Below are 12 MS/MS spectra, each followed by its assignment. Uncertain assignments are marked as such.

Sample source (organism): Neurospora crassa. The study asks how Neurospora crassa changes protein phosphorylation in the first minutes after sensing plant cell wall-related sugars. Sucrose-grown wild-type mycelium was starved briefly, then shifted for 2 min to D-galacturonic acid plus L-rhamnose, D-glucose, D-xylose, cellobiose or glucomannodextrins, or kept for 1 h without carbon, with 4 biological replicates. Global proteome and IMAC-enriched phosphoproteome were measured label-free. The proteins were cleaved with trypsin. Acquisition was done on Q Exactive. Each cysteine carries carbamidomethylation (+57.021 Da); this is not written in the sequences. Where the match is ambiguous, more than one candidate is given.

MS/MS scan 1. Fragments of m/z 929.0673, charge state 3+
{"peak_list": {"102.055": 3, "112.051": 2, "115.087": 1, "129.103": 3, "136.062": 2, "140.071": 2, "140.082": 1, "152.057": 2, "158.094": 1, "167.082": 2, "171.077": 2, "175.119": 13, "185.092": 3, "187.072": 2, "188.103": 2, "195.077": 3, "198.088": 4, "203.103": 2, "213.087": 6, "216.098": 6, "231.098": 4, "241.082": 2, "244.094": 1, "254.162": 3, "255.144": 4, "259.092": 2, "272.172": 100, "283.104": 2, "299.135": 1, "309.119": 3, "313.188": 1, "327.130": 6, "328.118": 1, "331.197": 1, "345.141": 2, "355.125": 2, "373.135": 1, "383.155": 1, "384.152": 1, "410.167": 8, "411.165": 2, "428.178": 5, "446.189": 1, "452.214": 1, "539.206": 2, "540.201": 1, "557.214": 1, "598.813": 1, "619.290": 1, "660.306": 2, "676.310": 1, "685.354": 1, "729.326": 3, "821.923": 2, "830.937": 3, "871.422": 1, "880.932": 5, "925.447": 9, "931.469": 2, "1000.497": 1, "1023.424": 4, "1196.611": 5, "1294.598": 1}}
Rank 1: ETNTEGGEEENTSIPVS[Phospho]PSKTMDPR
Probability: 90%
Other candidates: none close
Mods: phosphorylation on S17; Precursor error: +0.1 ppm; Share of listed intensity explained: 73%; Stretches of unproven order: E1-T2, E5-I14, P15-S17, P18-K20, T21-D23
Peak annotations:
102.06  a1
158.09  y1-NH3
167.08  internal PS-H2O
175.12  y1
185.09  internal PS
187.07  internal EG
188.10  internal TN-CO
198.09  internal TN-H2O
203.10  a2
213.09  b2-H2O
216.10  internal TN
231.10  b2
241.08  internal EE-H2O
244.09  internal EN
254.16  y2-H2O
255.14  y2-NH3
259.09  internal EE
272.17  y2
313.19  internal PSK
327.13  b3-H2O
328.12  b3-NH3
345.14  b3
355.13  internal EEN-H2O
373.14  internal EEN
428.18  b4-H2O
446.19  b4
598.81  y11-H3PO4²⁺
619.29  y5
660.31  internal PSKTMD
676.31  internal PVS[Phospho]PSK
931.47  y8
1000.50  y9-H3PO4
1196.61  y11-H3PO4
1294.60  y11

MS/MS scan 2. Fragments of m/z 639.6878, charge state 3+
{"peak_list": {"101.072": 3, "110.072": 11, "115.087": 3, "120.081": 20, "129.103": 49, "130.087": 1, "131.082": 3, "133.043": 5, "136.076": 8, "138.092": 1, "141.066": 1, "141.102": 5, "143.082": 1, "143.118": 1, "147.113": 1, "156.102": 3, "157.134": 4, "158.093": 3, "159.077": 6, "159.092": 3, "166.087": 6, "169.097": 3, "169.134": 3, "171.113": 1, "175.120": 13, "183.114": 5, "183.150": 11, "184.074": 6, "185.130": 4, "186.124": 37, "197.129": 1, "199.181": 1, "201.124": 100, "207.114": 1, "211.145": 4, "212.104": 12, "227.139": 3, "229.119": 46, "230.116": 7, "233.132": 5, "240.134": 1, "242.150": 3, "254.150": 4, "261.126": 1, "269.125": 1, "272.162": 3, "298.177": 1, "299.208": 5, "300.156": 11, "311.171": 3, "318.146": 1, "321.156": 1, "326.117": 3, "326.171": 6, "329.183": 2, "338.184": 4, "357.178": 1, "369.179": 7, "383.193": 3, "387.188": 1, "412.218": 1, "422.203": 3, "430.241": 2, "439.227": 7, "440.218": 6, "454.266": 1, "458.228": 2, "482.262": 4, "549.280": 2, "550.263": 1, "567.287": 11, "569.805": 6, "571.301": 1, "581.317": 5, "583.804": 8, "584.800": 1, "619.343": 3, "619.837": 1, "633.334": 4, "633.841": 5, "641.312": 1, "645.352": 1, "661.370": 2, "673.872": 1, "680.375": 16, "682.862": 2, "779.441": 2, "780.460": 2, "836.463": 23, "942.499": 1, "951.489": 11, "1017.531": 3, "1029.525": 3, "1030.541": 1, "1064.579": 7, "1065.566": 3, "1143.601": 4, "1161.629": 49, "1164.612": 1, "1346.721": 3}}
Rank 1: DLASALGKPLDGVLQTYR
Probability: 99%
Other candidates: none close
Mods: none; Precursor error: +2.5 ppm; Share of listed intensity explained: 71%; Stretches of unproven order: D1-L2
Peak annotations:
101.07  immonium Q
131.08  internal AS-CO
136.08  immonium Y
141.07  internal AS-H2O
143.12  internal LG-CO
157.13  internal LA-CO
158.09  y1-NH3
159.08  internal AS
171.11  internal LG
175.12  y1
183.15  internal PL-CO
185.13  internal LA
186.12  internal GK
201.12  a2
211.15  internal PL
212.10  internal QT-H2O
229.12  b2
230.12  internal QT
242.15  internal LQ
272.16  a3
299.21  internal LGK
300.16  b3
321.16  y2-NH3
326.17  internal PLD
329.18  internal SALG
338.18  y2
369.18  b4-H2O
383.19  internal PLDG
387.19  b4
422.20  y3-NH3
439.23  y3
440.22  b5-H2O
454.27  internal KPLD
458.23  b5
482.26  internal PLDGV
549.28  y4-H2O
550.26  y4-NH3
567.29  y4
569.81  b12²⁺
571.30  b6
581.32  y10²⁺
619.34  b13²⁺
645.35  y11²⁺
673.87  y12²⁺
680.38  y5
779.44  y6
836.46  y7
951.49  y8
1064.58  y9
1143.60  y10-H2O
1161.63  y10
1346.72  y12

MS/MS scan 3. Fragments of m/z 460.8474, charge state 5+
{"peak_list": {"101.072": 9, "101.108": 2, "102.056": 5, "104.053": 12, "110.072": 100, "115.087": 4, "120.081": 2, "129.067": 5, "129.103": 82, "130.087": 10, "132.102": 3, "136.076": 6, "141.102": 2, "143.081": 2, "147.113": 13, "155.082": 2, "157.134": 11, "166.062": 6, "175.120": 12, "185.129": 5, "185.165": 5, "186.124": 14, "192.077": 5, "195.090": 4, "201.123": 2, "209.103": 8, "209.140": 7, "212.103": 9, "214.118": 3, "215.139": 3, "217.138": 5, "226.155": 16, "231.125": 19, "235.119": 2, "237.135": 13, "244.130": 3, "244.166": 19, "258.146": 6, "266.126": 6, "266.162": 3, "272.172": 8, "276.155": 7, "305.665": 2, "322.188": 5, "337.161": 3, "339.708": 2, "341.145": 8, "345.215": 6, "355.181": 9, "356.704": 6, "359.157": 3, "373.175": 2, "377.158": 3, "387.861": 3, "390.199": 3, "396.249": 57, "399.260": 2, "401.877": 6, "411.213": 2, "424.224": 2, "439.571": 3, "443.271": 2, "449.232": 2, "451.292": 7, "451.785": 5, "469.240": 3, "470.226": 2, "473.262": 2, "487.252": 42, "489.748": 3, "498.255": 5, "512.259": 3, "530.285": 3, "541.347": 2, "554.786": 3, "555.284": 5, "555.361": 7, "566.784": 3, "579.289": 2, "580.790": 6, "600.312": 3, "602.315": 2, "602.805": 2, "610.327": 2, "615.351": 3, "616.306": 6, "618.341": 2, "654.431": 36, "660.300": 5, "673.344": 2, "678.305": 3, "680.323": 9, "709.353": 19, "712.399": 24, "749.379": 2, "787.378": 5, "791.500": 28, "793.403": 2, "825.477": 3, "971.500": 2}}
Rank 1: LAHQEVGHVHVHMIPKPNEK
Probability: 99%
Other candidates: none close
Mods: none; Precursor error: -0.1 ppm; Share of listed intensity explained: 44%; Stretches of unproven order: L1-A2, Q4-E5, V6-V9, V11-M13
Peak annotations:
101.07  immonium Q
101.11  immonium K
102.06  immonium E
104.05  immonium M
110.07  immonium H
129.10  y1-H2O
130.09  y1-NH3
147.11  y1
157.13  a2
185.13  b2
244.13  y4²⁺
258.15  y2-H2O
276.16  y2
322.19  b3
337.16  internal AHQ
341.15  internal PNE
356.70  y6²⁺
373.18  y3-NH3
390.20  y3
469.24  y4-H2O
470.23  y4-NH3
473.26  internal HVHV
487.25  y4
554.79  b10²⁺
579.29  b5
615.35  y5
712.40  y6
825.48  y7
971.50  b9

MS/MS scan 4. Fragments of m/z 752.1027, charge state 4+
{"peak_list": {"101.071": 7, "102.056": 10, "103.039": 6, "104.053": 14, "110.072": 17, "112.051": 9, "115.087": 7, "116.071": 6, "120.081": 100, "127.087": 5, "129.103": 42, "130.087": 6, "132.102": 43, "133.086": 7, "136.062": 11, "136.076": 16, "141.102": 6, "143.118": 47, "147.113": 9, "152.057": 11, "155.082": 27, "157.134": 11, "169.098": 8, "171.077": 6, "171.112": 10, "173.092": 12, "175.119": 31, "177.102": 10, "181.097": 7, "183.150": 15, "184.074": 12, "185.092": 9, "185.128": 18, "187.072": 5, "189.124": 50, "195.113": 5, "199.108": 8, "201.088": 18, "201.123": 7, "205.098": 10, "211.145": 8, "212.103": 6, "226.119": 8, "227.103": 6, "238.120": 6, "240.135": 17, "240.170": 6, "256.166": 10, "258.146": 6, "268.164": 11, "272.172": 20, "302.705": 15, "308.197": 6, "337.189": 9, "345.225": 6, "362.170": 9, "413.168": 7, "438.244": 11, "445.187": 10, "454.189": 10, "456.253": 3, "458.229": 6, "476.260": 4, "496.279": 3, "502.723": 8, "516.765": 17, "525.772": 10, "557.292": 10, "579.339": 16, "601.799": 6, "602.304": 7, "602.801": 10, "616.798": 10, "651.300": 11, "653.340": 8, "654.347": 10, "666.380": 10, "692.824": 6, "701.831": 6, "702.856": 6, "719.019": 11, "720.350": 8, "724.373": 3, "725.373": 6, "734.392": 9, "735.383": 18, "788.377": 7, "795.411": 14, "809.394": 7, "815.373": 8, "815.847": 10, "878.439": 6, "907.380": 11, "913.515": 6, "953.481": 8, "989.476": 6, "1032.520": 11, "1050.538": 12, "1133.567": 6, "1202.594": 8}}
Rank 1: RRDS[Phospho]GVSS[Phospho]PPISTPGISTPGTESPHGLR
Probability: 35%
Other candidates: RRDSGVS[Phospho]S[Phospho]PPISTPGISTPGTESPHGLR [35%]; RRDS[Phospho]GVS[Phospho]SPPISTPGISTPGTESPHGLR [10%]
Too few site-determining ions to place the modification firmly.
Peak annotations (top candidate):
102.06  immonium E
110.07  immonium H
175.12  y1
345.23  y3
454.19  b8-H3PO4²⁺
502.72  b9-H3PO4²⁺
516.77  y10-H2O²⁺
525.77  y10²⁺
579.34  y5
651.30  b12-H3PO4²⁺
653.34  b6-H3PO4
666.38  y6
701.83  b13-H3PO4²⁺
795.41  y7
878.44  y8-H2O
907.38  b8-H3PO4
953.48  y9
1032.52  y10-H2O
1050.54  y10
1133.57  y11-H2O

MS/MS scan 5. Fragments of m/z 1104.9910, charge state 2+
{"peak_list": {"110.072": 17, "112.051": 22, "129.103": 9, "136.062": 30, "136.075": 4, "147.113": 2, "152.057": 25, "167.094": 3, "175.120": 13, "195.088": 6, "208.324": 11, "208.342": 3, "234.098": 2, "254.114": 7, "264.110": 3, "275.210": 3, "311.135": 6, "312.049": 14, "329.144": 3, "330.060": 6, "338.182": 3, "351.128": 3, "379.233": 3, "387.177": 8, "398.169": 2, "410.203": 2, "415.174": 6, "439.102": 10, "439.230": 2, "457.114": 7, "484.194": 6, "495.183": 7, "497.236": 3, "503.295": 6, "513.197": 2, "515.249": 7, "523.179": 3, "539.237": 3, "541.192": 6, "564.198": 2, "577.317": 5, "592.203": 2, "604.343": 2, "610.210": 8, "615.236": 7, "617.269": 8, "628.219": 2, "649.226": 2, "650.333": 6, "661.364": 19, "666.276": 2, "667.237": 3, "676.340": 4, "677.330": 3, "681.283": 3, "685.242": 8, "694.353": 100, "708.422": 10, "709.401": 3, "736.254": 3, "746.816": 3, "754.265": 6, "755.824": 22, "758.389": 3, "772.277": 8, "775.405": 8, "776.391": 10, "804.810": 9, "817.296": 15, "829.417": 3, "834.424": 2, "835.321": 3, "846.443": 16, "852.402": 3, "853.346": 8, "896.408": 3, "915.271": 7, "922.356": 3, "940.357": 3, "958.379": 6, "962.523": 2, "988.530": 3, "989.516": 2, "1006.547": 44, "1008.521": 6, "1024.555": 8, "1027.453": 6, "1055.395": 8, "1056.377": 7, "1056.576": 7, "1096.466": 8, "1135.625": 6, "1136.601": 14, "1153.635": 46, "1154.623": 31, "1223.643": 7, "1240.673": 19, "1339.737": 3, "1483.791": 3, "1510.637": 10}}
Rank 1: DGSDS[Phospho]PSGSVSPPIANGTNNKK
Probability: 55%
Other candidates: DGS[Phospho]DSPSGSVSPPIANGTNNKK [20%]; DGSDSPS[Phospho]GSVSPPIANGTNNKK [20%]
Too few site-determining ions to place the modification firmly.
Peak annotations (top candidate):
129.10  y1-H2O
147.11  y1
275.21  y2
329.14  internal PSGS
379.23  internal PPIA
503.30  y4
515.25  internal PSGSVS
541.19  b6-H3PO4
577.32  y11²⁺
604.34  y5
628.22  b7-H3PO4
661.36  y6
685.24  b8-H3PO4
772.28  b9-H3PO4
775.41  y7
829.42  y8-NH3
846.44  y8
958.38  b11-H3PO4
1056.58  y10
1135.63  y11-H2O
1136.60  y11-NH3
1153.64  y11
1223.64  y12-NH3
1240.67  y12
1339.74  y13
1483.79  y15

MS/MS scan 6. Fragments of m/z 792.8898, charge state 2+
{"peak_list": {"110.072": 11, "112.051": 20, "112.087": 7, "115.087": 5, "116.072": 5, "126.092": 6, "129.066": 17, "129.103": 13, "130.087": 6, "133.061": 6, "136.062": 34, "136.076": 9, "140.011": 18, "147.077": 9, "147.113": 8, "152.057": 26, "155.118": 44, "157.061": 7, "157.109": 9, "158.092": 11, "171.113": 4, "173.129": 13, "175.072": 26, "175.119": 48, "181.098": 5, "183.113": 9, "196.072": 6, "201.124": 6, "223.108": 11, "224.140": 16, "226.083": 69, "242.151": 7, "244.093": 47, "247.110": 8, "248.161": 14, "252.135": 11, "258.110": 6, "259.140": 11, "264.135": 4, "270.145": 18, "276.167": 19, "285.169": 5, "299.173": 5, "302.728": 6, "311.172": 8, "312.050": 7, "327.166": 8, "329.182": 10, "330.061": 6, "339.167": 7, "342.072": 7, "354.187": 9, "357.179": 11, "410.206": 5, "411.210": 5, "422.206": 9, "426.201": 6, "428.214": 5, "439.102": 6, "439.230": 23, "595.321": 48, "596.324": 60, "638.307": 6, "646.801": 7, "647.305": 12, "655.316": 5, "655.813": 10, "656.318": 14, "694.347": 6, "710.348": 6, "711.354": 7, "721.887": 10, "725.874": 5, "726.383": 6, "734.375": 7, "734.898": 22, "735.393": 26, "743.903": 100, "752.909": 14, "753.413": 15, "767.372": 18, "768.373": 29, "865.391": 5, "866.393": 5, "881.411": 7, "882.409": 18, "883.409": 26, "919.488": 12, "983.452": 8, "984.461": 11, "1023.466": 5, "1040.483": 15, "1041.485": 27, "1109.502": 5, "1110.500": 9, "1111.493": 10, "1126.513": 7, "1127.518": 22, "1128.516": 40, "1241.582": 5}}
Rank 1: RQS[Phospho]TIPTSASTVTR
Probability: 45%
Other candidates: RQST[Phospho]IPTSASTVTR [40%]
Too few site-determining ions to place the modification firmly.
Peak annotations (top candidate):
112.09  immonium R-NH3
157.11  y1-H2O
158.09  y1-NH3
175.12  y1
259.14  y2-NH3
276.17  y2
285.17  b2
354.19  b3-H3PO4
646.80  b12-NH3²⁺
655.32  b12²⁺
743.90  precursor-H3PO4²⁺
919.49  y9
1109.50  b10

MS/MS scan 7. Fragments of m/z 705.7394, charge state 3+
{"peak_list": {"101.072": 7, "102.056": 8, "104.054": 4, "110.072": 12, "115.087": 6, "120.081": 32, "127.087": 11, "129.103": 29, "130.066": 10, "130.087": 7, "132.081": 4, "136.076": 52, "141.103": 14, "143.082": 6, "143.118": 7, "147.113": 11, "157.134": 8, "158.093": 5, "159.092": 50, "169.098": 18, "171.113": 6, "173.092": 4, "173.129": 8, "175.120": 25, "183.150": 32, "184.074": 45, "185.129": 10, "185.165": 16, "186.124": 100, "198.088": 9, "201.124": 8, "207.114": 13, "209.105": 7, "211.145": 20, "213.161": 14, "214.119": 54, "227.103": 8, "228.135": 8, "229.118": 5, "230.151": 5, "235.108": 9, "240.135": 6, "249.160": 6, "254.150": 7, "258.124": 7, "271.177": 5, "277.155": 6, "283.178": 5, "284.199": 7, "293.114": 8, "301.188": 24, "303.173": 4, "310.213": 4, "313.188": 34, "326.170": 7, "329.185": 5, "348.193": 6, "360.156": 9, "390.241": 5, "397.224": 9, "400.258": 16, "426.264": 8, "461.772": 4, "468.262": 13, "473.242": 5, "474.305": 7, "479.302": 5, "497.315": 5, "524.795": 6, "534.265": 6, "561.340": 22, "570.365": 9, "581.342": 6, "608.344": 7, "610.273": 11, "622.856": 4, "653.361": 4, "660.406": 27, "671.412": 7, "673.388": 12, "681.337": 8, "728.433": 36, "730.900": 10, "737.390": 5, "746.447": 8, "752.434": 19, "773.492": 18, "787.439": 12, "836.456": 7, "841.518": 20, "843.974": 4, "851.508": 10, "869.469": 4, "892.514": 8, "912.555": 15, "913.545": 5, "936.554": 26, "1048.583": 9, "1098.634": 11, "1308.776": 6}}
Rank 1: AAGDKPIVVAGSLYLVSSVLR
Probability: 90%
Other candidates: none close
Mods: none; Precursor error: -6.4 ppm; Share of listed intensity explained: 21%; Stretches of unproven order: G3-I7, G11-L13, S18-L20
Peak annotations:
115.09  a2
136.08  immonium Y
143.08  b2
158.09  y1-NH3
175.12  y1
228.14  internal VAG
271.18  y2-NH3
310.21  internal PIV
329.19  internal AGSL
390.24  internal LYL
461.77  b10²⁺
474.31  y4
524.80  b12-H2O²⁺
561.34  y5
581.34  b13-H2O²⁺
653.36  b7
660.41  y6
752.43  b8
773.49  y7
851.51  b9
936.55  y8
1048.58  b12-H2O

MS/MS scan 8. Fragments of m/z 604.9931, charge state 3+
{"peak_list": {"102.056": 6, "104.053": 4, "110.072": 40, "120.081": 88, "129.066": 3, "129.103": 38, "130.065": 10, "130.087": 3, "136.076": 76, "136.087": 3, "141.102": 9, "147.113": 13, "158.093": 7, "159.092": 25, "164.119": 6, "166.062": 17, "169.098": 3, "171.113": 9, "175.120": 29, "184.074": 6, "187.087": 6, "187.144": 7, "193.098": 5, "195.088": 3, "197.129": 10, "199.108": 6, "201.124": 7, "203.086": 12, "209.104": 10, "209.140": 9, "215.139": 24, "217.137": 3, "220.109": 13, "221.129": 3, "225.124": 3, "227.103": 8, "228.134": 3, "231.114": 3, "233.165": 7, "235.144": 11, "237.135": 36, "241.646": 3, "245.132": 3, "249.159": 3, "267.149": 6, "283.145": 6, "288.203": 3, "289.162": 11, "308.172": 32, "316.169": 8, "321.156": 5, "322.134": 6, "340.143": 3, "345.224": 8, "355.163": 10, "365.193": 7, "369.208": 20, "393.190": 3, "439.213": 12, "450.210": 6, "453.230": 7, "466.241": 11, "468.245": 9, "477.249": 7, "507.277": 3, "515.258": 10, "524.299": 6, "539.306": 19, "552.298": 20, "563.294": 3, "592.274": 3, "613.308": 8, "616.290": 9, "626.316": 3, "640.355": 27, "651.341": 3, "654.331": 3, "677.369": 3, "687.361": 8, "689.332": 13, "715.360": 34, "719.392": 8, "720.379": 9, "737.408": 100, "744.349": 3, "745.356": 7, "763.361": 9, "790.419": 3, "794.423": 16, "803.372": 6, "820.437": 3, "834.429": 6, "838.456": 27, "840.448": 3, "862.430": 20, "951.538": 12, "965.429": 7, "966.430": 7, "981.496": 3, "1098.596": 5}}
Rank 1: VHAMLYFITPTGHGLR
Probability: 99%
Other candidates: none close
Mods: none; Precursor error: +3.8 ppm; Share of listed intensity explained: 67%; Stretches of unproven order: V1-H2
Peak annotations:
104.05  immonium M
110.07  immonium H
120.08  immonium F
136.08  immonium Y
158.09  y1-NH3
171.11  internal GL
175.12  y1
187.14  internal IT-CO
195.09  internal GH
197.13  internal IT-H2O
199.11  internal TP
203.09  internal AM
209.10  internal HA
209.14  a2
215.14  internal IT
217.14  internal ML-CO
220.11  b4²⁺
237.14  b2
241.65  y4²⁺
245.13  internal ML
288.20  y2
308.17  b3
316.17  internal AML
340.14  internal HAM
345.22  y3
365.19  internal GHGL
369.21  y7²⁺
393.19  internal PTGH
439.21  b4
450.21  internal PTGHG
453.23  internal HAML
524.30  a5
539.31  y5
552.30  b5
563.29  internal PTGHGL
640.36  y6
687.36  a6
715.36  b6
719.39  y7-H2O
720.38  y7-NH3
737.41  y7
820.44  y8-H2O
834.43  a7
838.46  y8
862.43  b7
951.54  y9

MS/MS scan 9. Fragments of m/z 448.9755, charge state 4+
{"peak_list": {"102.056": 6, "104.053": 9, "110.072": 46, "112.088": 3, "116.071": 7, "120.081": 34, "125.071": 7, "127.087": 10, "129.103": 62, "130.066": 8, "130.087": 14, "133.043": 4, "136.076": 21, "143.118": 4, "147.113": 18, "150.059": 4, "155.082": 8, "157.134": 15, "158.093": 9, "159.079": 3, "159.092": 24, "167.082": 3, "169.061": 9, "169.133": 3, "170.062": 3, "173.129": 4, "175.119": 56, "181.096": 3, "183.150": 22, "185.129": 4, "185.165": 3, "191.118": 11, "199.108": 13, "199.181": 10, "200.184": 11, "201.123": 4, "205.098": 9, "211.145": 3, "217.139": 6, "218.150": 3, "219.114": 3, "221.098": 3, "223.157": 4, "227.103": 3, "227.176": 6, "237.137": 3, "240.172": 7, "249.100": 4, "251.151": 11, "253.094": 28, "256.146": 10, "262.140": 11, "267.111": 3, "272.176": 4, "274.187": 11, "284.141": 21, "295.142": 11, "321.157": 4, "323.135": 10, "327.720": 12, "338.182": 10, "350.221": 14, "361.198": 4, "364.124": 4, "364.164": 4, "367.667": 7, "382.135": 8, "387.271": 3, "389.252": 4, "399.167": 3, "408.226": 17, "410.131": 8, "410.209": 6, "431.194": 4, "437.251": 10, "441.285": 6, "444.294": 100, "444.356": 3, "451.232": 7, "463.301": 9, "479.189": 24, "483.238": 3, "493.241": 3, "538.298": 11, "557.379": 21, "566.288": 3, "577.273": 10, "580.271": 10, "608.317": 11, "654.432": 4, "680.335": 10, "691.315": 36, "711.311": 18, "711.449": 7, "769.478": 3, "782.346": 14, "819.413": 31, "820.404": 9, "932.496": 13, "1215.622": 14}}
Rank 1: VPEHDPWIKNESWR
Probability: 99%
Other candidates: none close
Mods: none; Precursor error: +2.0 ppm; Share of listed intensity explained: 28%; Stretches of unproven order: V1-D5, P6-W7, E11-S12
Peak annotations:
102.06  immonium E
110.07  immonium H
112.09  immonium R-NH3
158.09  y1-NH3
159.09  immonium W
169.13  a2
175.12  y1
361.20  y2
364.12  internal EHD-H2O
364.16  internal PEH
382.14  internal EHD
399.17  internal DPW
410.21  y6²⁺
431.19  b7²⁺
479.19  internal PEHD
577.27  y4
608.32  y9²⁺
691.32  y5
819.41  y6
932.50  y7
1215.62  y9

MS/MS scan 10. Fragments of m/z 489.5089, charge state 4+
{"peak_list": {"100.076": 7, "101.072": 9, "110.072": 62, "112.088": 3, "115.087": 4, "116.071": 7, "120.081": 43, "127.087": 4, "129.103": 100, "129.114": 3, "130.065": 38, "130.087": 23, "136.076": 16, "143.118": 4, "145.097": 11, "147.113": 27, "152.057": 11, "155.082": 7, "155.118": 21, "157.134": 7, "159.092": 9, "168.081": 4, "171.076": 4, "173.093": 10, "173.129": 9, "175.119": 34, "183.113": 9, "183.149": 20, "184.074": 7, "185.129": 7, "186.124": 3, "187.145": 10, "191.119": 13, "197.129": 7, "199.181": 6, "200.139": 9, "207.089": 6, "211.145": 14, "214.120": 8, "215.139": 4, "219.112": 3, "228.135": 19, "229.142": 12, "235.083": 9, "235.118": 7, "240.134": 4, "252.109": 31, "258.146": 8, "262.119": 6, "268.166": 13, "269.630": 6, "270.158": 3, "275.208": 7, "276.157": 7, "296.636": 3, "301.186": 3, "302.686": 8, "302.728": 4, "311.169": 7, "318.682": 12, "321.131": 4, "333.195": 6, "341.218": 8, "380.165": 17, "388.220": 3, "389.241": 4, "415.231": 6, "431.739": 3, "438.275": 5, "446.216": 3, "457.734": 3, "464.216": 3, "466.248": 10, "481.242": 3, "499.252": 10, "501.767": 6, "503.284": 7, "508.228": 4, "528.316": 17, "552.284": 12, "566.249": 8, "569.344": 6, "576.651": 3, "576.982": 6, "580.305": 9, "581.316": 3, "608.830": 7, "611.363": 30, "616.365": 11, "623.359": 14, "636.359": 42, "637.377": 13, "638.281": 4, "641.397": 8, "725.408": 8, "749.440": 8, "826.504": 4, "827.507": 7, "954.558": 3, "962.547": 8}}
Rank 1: S[Phospho]ISTQLPGHTAHGLSLKK
Probability: 80%
Other candidates: SIST[Phospho]QLPGHTAHGLSLKK [5%]; SIS[Phospho]TQLPGHTAHGLSLKK [5%]
Too few site-determining ions to place the modification firmly.
Peak annotations (top candidate):
101.07  immonium Q
110.07  immonium H
129.10  y1-H2O
130.09  y1-NH3
147.11  y1
183.11  b2-H3PO4
275.21  y2
499.25  b5-H3PO4
623.36  y12²⁺
954.56  y9

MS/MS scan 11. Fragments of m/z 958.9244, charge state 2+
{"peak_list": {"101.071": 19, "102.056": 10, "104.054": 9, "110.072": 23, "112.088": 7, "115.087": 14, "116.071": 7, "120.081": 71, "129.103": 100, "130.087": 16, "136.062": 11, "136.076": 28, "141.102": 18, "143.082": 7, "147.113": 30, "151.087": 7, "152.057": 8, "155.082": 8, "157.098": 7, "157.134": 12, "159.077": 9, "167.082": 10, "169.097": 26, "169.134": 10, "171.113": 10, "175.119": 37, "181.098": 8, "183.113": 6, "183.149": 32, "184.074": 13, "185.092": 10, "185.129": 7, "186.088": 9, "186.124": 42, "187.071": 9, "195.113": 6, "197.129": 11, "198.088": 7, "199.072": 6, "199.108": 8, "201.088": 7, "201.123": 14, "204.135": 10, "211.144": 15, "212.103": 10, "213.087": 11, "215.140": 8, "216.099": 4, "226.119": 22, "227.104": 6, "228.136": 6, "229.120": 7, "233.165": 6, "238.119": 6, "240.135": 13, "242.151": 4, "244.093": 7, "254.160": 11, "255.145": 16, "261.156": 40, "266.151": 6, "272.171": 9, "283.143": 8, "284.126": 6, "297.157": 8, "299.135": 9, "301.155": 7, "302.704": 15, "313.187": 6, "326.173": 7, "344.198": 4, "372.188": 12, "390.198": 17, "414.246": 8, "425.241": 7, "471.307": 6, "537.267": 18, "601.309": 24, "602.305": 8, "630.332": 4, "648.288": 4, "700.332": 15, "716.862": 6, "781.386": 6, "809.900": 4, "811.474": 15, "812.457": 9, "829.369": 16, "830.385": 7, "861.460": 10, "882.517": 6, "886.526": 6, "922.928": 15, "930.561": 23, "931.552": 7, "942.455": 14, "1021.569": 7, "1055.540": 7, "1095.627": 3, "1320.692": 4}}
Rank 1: GKS[Phospho]QTS[Phospho]LLIEYFEGGK
Probability: 50%
Other candidates: GKSQT[Phospho]S[Phospho]LLIEYFEGGK [30%]; GKS[Phospho]QT[Phospho]SLLIEYFEGGK [20%]
Too few site-determining ions to place the modification firmly.
Peak annotations (top candidate):
101.07  immonium Q
102.06  immonium E
120.08  immonium F
129.10  y1-H2O
130.09  y1-NH3
136.08  immonium Y
147.11  y1
169.10  b2-NH3
186.12  b2
204.14  y2
244.09  internal EGG
255.15  b3-H3PO4
261.16  y3
372.19  y4-H2O
390.20  y4
537.27  y5
700.33  y6
829.37  y7
942.46  y8
1055.54  y9

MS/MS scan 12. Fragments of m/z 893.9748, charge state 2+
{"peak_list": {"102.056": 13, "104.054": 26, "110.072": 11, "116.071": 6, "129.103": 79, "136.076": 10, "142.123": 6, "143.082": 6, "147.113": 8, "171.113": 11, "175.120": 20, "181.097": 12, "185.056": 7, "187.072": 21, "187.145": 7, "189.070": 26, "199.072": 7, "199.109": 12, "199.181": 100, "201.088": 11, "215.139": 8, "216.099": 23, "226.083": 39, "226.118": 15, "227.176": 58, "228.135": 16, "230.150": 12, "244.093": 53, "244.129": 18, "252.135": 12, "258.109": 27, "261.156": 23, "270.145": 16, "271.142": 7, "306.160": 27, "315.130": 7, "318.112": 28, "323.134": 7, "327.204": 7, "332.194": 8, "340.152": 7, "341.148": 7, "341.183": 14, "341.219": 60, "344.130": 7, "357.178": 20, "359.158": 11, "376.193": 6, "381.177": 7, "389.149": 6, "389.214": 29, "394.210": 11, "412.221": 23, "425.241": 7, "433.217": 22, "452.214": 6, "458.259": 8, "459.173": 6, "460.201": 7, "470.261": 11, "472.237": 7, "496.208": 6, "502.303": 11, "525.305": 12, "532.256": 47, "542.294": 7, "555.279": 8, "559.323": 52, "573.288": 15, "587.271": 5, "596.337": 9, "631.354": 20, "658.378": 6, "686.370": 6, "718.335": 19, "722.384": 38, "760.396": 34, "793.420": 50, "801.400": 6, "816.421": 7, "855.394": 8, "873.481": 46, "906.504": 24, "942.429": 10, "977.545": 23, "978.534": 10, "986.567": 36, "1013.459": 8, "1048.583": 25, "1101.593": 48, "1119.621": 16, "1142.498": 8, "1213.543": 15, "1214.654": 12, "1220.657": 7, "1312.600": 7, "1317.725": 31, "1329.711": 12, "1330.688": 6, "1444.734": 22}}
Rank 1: LTKDDIDIIEVVGGGSR
Probability: 90%
Other candidates: none close
Mods: none; Precursor error: -6.8 ppm; Share of listed intensity explained: 19%; Stretches of unproven order: L1-T2, G14-S16
Peak annotations:
102.06  immonium E
175.12  y1
187.15  a2
215.14  b2
376.19  y4
433.22  y5
458.26  b4
542.29  y11-H2O²⁺
555.28  b5-H2O
573.29  b5
631.35  y7
658.38  a6
686.37  b6
760.40  y8
801.40  b7
873.48  y9
986.57  y10
1101.59  y11
1329.71  y13
1444.73  y14